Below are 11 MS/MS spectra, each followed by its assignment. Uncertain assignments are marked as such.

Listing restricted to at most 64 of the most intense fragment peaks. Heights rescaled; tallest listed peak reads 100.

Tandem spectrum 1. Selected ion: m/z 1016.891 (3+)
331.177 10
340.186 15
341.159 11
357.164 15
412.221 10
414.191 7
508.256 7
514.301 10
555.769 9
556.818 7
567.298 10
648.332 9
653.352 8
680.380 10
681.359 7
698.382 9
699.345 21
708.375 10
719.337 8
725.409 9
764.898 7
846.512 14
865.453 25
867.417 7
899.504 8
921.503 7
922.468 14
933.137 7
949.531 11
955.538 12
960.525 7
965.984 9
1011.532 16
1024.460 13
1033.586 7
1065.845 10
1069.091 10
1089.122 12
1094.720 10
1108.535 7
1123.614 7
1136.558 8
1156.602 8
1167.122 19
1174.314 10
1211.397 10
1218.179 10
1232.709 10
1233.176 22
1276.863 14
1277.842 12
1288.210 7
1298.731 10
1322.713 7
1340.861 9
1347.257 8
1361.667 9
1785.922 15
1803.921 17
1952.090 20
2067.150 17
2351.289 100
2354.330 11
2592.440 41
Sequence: GQTAVQISQALGLNKEEGIHQGFQLLLR, probability 0.60
Labelled peaks:
* 567.30 = b6-H2O+
* 680.38 = b7-H2O+
* 681.36 = b7-NH3+
* 698.38 = b7+
* 846.51 = y7+
* 960.53 = b19-H2O++
* 1123.61 = y20-H2O++
* 1167.12 = y21-H2O++
* 1232.71 = y22++
* 1288.21 = y23-NH3++
* 1952.09 = y17+
* 2351.29 = y21+
* 2592.44 = y23+

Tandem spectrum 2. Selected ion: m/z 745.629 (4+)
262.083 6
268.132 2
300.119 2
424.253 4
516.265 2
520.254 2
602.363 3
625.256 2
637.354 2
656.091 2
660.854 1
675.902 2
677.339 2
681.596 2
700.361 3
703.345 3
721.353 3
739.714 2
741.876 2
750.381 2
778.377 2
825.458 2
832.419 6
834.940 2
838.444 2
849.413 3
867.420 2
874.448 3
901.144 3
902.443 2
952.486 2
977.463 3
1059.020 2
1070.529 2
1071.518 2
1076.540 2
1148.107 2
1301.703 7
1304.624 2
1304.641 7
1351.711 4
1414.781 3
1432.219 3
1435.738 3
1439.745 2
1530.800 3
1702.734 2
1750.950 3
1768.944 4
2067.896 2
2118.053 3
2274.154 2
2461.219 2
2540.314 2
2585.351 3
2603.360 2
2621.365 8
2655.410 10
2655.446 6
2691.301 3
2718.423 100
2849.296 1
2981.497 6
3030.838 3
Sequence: TC[Carbamidomethyl]PPTKPGM[Oxidation]LNVHLLPHTHDDVGWLK, probability 0.90
Labelled peaks:
* 262.08 = b2+
* 424.25 = internal PPTK
* 602.36 = y5+
* 700.36 = y6-NH3+
* 832.42 = y7+
* 838.44 = b15++
* 874.45 = y23+++
* 1070.53 = y9+
* 1148.11 = y20++
* 1304.64 = y11+
* 1439.75 = y25++
* 1530.80 = y13+
* 2603.36 = y23-H2O+
* 2621.37 = y23+
* 2718.42 = y24+

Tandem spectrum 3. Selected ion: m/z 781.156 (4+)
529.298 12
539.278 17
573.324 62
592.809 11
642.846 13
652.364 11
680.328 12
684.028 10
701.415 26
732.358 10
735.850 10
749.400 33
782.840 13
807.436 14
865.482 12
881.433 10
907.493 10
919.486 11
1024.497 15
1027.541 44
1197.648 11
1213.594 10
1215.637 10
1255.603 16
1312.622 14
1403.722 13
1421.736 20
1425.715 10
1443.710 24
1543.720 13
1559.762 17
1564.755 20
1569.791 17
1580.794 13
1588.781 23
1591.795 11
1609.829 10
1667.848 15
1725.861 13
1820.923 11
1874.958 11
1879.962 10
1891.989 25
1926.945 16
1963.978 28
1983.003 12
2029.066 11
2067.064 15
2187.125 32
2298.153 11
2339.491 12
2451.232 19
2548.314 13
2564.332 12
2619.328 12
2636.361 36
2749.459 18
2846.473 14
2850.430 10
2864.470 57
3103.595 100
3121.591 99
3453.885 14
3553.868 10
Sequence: EKDLALHQTGHNSGVIHSGIYYKPESLK, probability 0.90
Labelled peaks:
* 539.28 = b5-H2O+
* 573.32 = y5+
* 642.85 = y11++
* 652.36 = b6-H2O+
* 701.42 = y6+
* 735.85 = b14-H2O++
* 807.44 = b7+
* 1027.54 = y8+
* 1197.65 = y10+
* 1213.59 = b11-NH3+
* 1403.72 = y12-H2O+
* 1421.74 = y12+
* 1569.79 = b15-H2O+
* 1820.92 = b17-NH3+
* 1874.96 = y17-NH3+
* 1891.99 = y17+
* 1963.98 = b19-H2O+
* 2029.07 = y18+
* 2187.13 = y20+
* 2298.15 = y21-NH3+
* 2548.31 = y23-NH3+
* 2619.33 = y24-NH3+
* 2636.36 = y24+
* 2749.46 = y25+
* 2846.47 = y26-H2O+
* 2864.47 = y26+
* 3121.59 = parent+

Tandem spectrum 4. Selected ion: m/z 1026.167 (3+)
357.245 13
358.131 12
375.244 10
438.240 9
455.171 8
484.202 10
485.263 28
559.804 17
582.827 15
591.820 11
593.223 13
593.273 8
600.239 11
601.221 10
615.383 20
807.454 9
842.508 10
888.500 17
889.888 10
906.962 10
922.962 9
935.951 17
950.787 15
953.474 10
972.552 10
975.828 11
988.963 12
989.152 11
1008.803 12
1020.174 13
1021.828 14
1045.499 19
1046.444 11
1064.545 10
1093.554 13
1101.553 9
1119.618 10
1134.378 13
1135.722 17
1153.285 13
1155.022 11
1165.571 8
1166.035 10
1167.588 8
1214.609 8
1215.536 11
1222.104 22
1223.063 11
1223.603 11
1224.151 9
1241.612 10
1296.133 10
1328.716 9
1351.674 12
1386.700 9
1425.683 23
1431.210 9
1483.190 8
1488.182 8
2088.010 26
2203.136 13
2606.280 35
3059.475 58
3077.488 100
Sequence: LNNEYLELNYREDEYFENIIQNLK, probability 0.90
Labelled peaks:
* 615.38 = y5+
* 842.51 = y7+
* 1020.17 = parent-H2O+++
* 1165.57 = y18++
* 1222.10 = y19++
* 2088.01 = y16+
* 2606.28 = y20+

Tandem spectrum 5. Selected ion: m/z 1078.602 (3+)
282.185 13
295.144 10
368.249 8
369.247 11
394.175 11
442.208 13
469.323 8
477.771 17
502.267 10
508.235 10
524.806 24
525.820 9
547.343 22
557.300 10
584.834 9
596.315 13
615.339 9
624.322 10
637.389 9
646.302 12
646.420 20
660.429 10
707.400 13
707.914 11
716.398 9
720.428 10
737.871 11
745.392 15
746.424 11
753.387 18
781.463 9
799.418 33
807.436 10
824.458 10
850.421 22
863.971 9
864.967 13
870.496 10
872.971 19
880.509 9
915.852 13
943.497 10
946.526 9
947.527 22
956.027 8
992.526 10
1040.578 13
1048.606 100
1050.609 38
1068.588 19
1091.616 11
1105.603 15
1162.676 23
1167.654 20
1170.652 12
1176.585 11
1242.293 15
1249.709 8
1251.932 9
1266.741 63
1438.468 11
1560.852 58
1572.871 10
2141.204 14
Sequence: ILSPTESAVGIVVFFTTFYIPAAYVLSSLK, probability 0.90
Labelled peaks:
* 369.25 = internal VGIV
* 502.27 = internal PAAYV
* 524.81 = y10++
* 547.34 = y5+
* 646.42 = y6+
* 799.42 = b8+
* 880.51 = y8+
* 1048.61 = y10+
* 1068.59 = b11+
* 1167.65 = b12+
* 1266.74 = b13+
* 1560.85 = b15+
* 1572.87 = y14+

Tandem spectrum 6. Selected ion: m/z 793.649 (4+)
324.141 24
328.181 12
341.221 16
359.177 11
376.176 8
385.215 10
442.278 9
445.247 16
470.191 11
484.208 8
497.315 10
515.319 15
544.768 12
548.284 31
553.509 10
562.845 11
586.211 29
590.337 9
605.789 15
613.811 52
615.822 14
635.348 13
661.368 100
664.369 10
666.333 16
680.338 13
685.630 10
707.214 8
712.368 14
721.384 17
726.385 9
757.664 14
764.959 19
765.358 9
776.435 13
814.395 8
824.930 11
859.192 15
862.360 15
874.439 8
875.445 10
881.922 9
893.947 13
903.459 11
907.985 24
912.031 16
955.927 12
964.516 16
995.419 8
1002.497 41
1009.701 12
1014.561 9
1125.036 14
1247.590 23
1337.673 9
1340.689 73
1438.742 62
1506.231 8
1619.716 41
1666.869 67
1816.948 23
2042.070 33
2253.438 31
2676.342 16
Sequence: LRDLYPDEQDLFDIVLMTNNHAQVGVR, probability 0.90
Labelled peaks:
* 385.22 = b3+
* 445.25 = internal VLMT
* 470.19 = internal PDEQ
* 548.28 = y10++
* 613.81 = y11++
* 661.37 = b5+
* 776.44 = y14++
* 824.93 = y15-H2O++
* 1002.50 = b8+
* 1247.59 = y22-NH3++
* 1337.67 = y23++
* 1438.74 = y13+
* 1666.87 = y15+
* 2042.07 = y18+

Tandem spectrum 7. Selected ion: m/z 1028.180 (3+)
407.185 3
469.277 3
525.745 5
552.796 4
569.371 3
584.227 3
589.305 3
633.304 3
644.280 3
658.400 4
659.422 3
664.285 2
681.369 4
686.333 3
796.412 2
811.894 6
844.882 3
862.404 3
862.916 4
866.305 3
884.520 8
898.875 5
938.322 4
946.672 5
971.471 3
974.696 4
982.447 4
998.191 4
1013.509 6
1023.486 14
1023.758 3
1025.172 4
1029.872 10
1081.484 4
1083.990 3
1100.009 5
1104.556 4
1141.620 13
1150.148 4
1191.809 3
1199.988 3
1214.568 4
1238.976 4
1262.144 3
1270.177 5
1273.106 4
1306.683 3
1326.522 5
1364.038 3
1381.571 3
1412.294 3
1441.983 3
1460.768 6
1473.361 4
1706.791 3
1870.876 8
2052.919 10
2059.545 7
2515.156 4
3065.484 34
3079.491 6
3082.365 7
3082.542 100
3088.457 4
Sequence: IPSTQQAHGLASGENMTFAQELDSPALIR, probability 0.90
Labelled peaks:
* 552.80 = b11++
* 569.37 = y5+
* 796.41 = y14++
* 811.89 = b16++
* 862.40 = b17++
* 884.52 = y8+
* 971.47 = b19++
* 1100.01 = b21++
* 1141.62 = y10+
* 1460.77 = y13+
* 1706.79 = b17-NH3+
* 1870.88 = b18+
* 2052.92 = b20-NH3+
* 3082.54 = parent+

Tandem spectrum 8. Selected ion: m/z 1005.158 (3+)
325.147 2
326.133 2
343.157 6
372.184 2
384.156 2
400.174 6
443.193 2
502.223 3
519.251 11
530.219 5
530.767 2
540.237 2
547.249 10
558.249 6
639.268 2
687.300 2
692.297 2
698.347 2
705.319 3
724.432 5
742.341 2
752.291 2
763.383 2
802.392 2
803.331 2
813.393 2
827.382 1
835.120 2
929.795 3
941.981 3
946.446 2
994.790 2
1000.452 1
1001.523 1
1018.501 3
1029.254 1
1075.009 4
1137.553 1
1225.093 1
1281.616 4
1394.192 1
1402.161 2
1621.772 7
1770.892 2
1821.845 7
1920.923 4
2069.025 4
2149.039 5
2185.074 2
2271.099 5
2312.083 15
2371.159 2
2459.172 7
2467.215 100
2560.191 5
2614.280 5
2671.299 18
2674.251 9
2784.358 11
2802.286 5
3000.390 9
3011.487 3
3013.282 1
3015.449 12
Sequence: DNLGFPVSDWLFSTWHYSHPPLLER, probability 0.90
Labelled peaks:
* 325.15 = b3-H2O+
* 326.13 = b3-NH3+
* 343.16 = b3+
* 519.25 = a5+
* 530.22 = b5-NH3+
* 547.25 = b5+
* 698.35 = internal PVSDWL
* 724.43 = y6+
* 941.98 = y15++
* 1225.09 = y20-H2O++
* 2069.03 = y16+
* 2271.10 = y18+
* 2467.22 = y20+
* 2614.28 = y21+
* 2671.30 = y22+
* 2784.36 = y23+

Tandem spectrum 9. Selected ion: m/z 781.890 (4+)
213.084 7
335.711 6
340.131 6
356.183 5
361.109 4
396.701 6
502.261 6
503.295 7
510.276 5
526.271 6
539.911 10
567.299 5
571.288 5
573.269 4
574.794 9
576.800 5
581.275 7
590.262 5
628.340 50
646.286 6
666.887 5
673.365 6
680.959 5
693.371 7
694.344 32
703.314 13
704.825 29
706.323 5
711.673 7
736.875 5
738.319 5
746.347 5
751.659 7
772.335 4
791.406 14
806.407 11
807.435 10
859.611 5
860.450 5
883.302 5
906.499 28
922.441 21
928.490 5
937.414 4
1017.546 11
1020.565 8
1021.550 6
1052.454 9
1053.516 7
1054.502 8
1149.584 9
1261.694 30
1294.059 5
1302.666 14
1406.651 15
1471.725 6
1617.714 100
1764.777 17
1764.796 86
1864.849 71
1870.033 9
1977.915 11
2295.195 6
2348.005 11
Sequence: IDTHNIIVNQLVFPDPEKPC[Carbamidomethyl]KMC[Carbamidomethyl]EAR, probability 0.90
Labelled peaks:
* 213.08 = internal PD
* 502.26 = b9-NH3++
* 539.91 = y13+++
* 581.28 = b5+
* 646.29 = y10-NH3++
* 694.34 = b6+
* 703.31 = y11++
* 807.44 = b7+
* 860.45 = b15++
* 906.50 = b8+
* 1020.57 = b9+
* 1261.69 = b11+
* 1617.71 = y13+
* 1764.80 = y14+

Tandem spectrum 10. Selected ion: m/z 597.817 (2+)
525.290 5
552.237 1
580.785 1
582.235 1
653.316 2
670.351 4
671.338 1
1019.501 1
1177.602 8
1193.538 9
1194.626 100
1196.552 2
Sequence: RGEVIDVHNR, probability 0.60
Labelled peaks:
* 525.29 = y4+
* 653.32 = b6-NH3+
* 670.35 = b6+
* 1194.63 = parent+

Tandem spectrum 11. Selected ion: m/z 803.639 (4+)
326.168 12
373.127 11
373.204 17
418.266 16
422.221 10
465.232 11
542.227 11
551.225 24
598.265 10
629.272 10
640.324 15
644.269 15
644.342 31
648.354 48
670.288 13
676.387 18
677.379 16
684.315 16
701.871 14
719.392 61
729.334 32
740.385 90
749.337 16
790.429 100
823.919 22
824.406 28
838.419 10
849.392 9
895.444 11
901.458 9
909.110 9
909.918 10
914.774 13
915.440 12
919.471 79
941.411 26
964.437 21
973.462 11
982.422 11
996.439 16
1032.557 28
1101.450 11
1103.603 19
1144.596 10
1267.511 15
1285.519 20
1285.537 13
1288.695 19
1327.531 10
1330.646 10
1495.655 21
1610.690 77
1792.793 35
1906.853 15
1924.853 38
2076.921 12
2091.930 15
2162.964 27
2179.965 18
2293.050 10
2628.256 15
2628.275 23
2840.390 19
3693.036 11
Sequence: KTHTTC[Carbamidomethyl]PDC[Carbamidomethyl]PSPIDLSNPSALEAATESLAK, probability 0.90
Labelled peaks:
* 326.17 = internal PID
* 418.27 = y4+
* 542.23 = b9-H2O++
* 551.23 = b9++
* 640.32 = internal PIDLSN
* 644.34 = y13++
* 648.35 = y6+
* 719.39 = y7+
* 729.33 = b6+
* 790.43 = y8+
* 901.46 = y9-H2O+
* 919.47 = y9+
* 941.41 = b8+
* 1032.56 = y10+
* 1101.45 = b9+
* 1103.60 = y11+
* 1267.51 = b11-H2O+
* 1285.54 = b11+
* 1495.66 = b13+
* 1610.69 = b14+
* 1792.79 = b16-H2O+
* 1906.85 = b17-H2O+
* 1924.85 = b17+
* 2091.93 = b19-NH3+
* 2162.96 = b20-NH3+
* 2179.97 = b20+
* 2293.05 = b21+

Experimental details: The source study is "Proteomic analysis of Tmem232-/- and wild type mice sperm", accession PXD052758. The sample originates from Mus musculus. Cleaved with trypsin. Measurements were performed with timsTOF Pro as the instrument. Fragment m/z values are singly charged equivalents where a charge could be assigned, and as recorded otherwise.